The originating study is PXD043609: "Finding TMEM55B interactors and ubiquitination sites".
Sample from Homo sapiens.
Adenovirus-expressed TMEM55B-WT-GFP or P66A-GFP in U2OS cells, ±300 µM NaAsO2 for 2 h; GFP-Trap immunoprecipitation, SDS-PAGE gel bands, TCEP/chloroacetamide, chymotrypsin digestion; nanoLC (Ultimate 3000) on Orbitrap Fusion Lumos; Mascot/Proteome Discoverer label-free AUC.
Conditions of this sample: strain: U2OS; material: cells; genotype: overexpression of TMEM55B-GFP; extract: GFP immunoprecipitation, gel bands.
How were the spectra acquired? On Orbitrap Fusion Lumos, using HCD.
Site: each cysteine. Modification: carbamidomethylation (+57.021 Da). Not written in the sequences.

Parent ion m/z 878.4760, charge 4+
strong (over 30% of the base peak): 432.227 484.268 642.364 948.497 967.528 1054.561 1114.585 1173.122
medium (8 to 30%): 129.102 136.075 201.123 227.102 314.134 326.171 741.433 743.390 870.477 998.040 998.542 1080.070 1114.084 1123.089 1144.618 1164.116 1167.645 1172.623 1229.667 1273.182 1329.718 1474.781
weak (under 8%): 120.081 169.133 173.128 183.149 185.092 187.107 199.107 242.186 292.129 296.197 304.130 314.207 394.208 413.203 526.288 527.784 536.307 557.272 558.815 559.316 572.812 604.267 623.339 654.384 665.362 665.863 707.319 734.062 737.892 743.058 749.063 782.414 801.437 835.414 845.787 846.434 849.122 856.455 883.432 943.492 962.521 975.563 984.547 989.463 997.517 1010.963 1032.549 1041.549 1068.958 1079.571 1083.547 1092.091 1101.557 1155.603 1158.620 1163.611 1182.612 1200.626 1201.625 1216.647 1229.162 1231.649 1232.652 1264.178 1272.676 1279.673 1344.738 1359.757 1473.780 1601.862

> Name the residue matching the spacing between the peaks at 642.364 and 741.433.
Delta = 99.069; match: valine (V) (residue mass 99.068).

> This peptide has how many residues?
Number of residues: 32.

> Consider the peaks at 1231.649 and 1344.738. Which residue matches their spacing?
The spacing comes out at 113.089. That corresponds to leucine or isoleucine (L/I), residue mass 113.084.

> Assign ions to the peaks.
120.081 (imm. F), 129.102 (y1-H2O), 136.075 (imm. Y), 173.128 (internal SL-CO), 185.092 (internal SP), 187.107 (internal VS), 199.107 (internal PE-CO), 201.123 (internal SL), 227.102 (internal PE), 242.186 (b2), 314.134 (internal SPE), 326.171 (internal PEV), 394.208 (internal PPQA), 413.203 (internal SPEV), 432.227 (y4), 484.268 (y9^2), 526.288 (internal PVSLE), 527.784 (y10^2), 536.307 (internal PEVPL), 557.272 (internal PPQAY), 572.812 (b10^2), 642.364 (y6), 654.384 (internal PVSLEK), 741.433 (y7), 749.063 (b20^3), 801.437 (b14^2), 835.414 (b7), 870.477 (y8), 948.497 (b8), 962.521 (b17^2), 967.528 (y9), 998.040 (b18^2), 998.542 (b18^2+i), 1054.561 (y10), 1079.571 (b19^2), 1114.084 (b20-H2O^2), 1114.585 (b20-H2O^2+i), 1123.089 (b20^2), 1144.618 (b10), 1163.611 (b21-H2O^2), 1164.116 (b21-NH3^2), 1167.645 (y11), 1172.623 (b21^2), 1173.122 (b21^2+i), 1229.162 (b22^2), 1231.649 (b11), 1232.652 (b11+i), 1264.178 (b23-NH3^2), 1272.676 (b23^2), 1273.182 (y24-H2O^2), 1344.738 (b12), 1473.780 (b13), 1474.781 (b27-H2O^2), 1601.862 (b14)

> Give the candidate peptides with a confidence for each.
LKTGQFCLPVSLEKPPQAYSVLSPEVPLPGMK (prob. 0.99)

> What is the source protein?
Dedicator of cytokinesis protein 7 (DOCK7, Q96N67), residues 680 to 711.

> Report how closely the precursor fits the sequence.
Error +2.4 ppm vs. calculated m/z 878.4739.